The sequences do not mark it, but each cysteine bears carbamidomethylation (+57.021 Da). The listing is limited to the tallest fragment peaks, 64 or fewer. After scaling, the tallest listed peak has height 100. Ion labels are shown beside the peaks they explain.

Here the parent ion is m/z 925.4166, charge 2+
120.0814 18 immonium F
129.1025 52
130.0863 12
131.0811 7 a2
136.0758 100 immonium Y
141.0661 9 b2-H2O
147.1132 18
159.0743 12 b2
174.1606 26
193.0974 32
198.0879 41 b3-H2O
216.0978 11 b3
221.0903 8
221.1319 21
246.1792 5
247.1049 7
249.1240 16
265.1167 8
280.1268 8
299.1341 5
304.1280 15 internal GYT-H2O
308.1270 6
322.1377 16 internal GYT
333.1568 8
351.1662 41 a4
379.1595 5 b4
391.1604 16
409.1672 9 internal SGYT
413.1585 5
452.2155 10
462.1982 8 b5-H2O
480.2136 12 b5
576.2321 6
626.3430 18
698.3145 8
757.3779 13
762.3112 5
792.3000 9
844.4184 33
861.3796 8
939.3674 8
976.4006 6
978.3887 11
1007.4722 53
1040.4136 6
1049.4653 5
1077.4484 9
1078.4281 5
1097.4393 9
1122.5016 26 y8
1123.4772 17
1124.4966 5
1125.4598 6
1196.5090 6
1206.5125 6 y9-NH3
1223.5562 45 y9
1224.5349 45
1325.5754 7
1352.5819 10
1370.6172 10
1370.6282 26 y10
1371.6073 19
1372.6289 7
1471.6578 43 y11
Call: ASGYTFTSNYM[+15.9949]HWIR, 90%
Mods: oxidation on M11 | Chemical formula: C84H116N22O24S | Organism: Rattus norvegicus

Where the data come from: The analysed material came from Rattus norvegicus. The sample: material: primary hippocampal neurons, immunoprecipitate; time: 10 days in vitro. Digestion was done with trypsin. Spectra were acquired on Q Exactive HF-X. Multiply charged fragments may be listed at their singly charged m/z, since the data were charge-deconvoluted.